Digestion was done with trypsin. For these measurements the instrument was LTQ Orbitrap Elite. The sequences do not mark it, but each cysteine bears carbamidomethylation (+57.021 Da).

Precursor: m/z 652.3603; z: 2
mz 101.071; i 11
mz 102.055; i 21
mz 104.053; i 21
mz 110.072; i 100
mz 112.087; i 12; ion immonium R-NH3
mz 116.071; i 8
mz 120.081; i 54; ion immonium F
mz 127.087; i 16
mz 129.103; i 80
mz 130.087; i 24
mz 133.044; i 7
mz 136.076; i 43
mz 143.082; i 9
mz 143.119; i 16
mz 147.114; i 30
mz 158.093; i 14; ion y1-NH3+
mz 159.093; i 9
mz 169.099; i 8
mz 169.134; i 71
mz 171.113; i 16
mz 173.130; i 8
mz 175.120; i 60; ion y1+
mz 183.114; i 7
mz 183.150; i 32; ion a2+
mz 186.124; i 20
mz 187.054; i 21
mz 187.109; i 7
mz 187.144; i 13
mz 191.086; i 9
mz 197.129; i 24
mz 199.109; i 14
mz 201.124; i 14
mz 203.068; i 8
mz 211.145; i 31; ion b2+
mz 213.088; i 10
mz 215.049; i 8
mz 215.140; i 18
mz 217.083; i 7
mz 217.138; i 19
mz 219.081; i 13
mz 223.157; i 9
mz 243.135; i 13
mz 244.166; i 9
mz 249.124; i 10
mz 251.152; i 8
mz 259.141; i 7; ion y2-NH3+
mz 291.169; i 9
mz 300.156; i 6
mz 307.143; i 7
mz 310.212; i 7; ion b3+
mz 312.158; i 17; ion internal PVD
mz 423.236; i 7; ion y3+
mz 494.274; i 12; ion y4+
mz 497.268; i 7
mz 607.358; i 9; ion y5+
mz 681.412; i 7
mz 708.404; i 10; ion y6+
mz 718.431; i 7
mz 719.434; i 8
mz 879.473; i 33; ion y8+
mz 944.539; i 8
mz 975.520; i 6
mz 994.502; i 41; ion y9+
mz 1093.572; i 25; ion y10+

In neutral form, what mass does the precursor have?
From (m/z − 1.00728) × 2 we get 1302.706 Da.

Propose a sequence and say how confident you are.
LPVDGNTIAFTR [very high]

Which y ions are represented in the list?
y1, y3, y4, y5, y6, y8, y9 and y10.

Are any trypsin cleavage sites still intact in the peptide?
No, none.

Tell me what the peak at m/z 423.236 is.
It is y3+ at m/z 423.236: the last 3 residues (FTR), charge 1+.

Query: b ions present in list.
b2 and b3.